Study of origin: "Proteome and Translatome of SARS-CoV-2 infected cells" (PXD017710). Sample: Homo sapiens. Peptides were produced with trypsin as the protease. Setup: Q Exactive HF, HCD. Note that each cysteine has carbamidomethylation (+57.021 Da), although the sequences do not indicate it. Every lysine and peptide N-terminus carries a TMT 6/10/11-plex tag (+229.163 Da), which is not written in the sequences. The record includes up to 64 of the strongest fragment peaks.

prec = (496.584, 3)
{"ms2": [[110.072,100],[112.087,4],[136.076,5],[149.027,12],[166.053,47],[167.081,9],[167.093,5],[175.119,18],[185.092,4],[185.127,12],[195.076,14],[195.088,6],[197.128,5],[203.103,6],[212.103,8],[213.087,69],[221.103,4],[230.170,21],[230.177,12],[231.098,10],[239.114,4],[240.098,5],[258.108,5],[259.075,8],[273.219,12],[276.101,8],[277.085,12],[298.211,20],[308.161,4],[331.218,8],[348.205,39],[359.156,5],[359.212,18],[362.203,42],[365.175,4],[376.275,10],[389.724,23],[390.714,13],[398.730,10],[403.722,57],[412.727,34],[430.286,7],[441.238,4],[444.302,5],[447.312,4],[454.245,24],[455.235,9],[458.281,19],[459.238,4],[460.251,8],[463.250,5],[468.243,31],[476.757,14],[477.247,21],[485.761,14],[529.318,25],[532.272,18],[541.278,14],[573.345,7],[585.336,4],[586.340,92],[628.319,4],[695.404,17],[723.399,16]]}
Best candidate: EVAGHTEQLQM[Oxidation], probability 0.99
Formula: C59[13C]4H103N16[15N]O22S
Theoretical neutral mass: 1486.7289 Da
Share of listed intensity explained: 67%
Bond coverage: 9 of 10
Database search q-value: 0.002
Species: Homo sapiens
Precursor neutral mass: 1486.730 Da
Order not fixed by the main ion series: L9-Q10
Fragment ions: 110.072 [Imm-H], 166.053 [y1], 167.093 [GH-CO internal], 195.088 [GH internal], 203.103 [TE-CO internal], 213.087 [TE-H2O internal], 221.103 [HT-H2O internal], 230.170 [tag ion], 231.098 [TE internal], 239.114 [HT internal], 240.098 [EQ-H2O internal], 258.108 [EQ internal], 276.101 [y2-H2O], 277.085 [y2-NH3], 331.218 [a1], 359.156 [TEQ internal], 359.212 [b1], 362.203 [b5(2+)], 403.722 [b6-H2O(2+)], 412.727 [b6(2+)], 430.286 [a2], 458.281 [b2], 468.243 [b7-H2O(2+)], 477.247 [b7(2+)], 529.318 [b3], 532.272 [b8-H2O(2+)], 541.278 [b8(2+)], 586.340 [b4], 695.404 [a5], 723.399 [b5]